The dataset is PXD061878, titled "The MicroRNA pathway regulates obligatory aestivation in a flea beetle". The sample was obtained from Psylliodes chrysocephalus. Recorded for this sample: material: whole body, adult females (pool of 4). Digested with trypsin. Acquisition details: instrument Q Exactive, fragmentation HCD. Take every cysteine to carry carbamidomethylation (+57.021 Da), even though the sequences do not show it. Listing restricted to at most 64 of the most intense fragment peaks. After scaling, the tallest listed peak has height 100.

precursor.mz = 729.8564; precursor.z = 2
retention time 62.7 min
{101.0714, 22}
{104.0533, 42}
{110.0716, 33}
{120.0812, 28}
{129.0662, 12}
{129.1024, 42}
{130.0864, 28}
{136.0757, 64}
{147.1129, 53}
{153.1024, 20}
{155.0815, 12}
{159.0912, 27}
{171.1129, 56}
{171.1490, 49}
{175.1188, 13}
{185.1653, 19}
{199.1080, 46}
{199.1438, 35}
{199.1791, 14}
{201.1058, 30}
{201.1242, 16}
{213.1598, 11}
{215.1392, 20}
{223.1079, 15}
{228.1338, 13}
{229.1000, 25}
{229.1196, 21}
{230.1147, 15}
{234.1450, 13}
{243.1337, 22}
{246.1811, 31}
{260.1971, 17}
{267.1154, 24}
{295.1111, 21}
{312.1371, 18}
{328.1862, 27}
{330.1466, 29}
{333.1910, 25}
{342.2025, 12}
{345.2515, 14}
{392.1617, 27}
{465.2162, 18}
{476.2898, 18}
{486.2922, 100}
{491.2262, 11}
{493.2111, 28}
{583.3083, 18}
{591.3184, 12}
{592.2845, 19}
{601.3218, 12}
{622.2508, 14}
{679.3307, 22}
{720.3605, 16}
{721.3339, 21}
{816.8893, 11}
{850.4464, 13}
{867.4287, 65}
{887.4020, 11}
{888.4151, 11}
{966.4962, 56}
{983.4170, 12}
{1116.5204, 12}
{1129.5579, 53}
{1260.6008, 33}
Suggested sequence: TPMYVFEDMVVK (prob. 99%)
Modified residues: none | Molecular formula: C67H103N13O19S2 | Precursor mass error: +3.3 ppm | Bonds covered: 11 of 11 | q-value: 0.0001
What each peak is:
immonium M: 104.0533
immonium F: 120.0812
y1-H2O: 129.1024
y1-NH3: 130.0864
immonium Y: 136.0757
y1: 147.1129
a2: 171.1129
int. VV-CO: 171.1490
b2: 199.1080
int. VV: 199.1438
int. PM-CO: 201.1058
int. PM: 229.1000
y2: 246.1811
int. MY-CO: 267.1154
int. MY: 295.1111
b3-H2O: 312.1371
b3: 330.1466
y3: 345.2515
int. PMY: 392.1617
a4: 465.2162
y4: 476.2898
b4: 493.2111
y5: 591.3184
b5: 592.2845
y11^2: 679.3307
y6: 720.3605
precursor-NH3^2: 721.3339
y7: 867.4287
y8: 966.4962
b8: 983.4170
y9: 1129.5579
y10: 1260.6008